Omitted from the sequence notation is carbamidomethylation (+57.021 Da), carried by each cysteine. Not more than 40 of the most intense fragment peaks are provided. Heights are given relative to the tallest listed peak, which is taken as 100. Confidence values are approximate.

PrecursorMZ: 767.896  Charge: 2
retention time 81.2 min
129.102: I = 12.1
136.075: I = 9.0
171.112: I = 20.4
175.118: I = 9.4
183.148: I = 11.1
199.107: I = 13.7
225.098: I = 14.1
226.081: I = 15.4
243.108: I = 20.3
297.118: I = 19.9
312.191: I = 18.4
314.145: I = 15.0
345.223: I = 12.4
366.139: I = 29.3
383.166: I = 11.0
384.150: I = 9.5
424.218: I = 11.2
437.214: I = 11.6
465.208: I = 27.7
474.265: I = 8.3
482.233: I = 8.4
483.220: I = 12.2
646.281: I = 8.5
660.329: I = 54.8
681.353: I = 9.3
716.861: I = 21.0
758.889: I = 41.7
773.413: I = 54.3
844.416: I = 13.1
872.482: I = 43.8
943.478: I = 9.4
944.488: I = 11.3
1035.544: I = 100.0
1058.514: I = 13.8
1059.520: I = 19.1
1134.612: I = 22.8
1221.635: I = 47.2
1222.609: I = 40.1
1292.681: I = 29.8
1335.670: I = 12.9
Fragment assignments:
y1 +R: 175.118
y3 +GI: 345.223
y4 +E: 474.265
y6 +GE: 660.329
y7 +I: 773.413
y8 +V: 872.482
y9 +Y: 1035.544
y10 +V: 1134.612
y11 +S: 1221.635
y12 +A: 1292.681
b2 +QN: 243.108
b3 +A: 314.145
b2-H2O: 225.098
b2-NH3: 226.081
b3-NH3: 297.118
b4-H2O: 383.166
b4-NH3: 384.150
b5-H2O: 482.233
b5-NH3: 483.220
b6-NH3: 646.281
precursor-H2O++: 758.889
internal IG: 171.112
imm(Y): 136.075
Assignment: QNASVYVIGEEGIR 0.99
Molecular formula: C66H107N19O23; Monoisotopic mass: 1533.7787 Da; Explained intensity: 67%; Protein: Acid sugar phosphatase (BATR1942_13970, A0ABM5M0N2); Protein's organism: Bacillus atrophaeus; Measured neutral mass: 1533.777 Da; Order not shown by the fragments: Q1-N2, G9-E10, G12-I13
Further peaks fit a co-eluting peptide: TPLYDVYKEYGGK, 2+, precursor 766.89. Ions: b2 199.107, b3 312.191, y4 424.218, y6 681.353, y7 844.416, y9 1058.514

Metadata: Species: Bacillus atrophaeus ATCC 9372. The sample: strain: ATCC 9372; material: spores; extract: SDS-PAGE single band, trypsin digest. The proteins underwent trypsin digestion. Spectra were acquired on Q Exactive HF.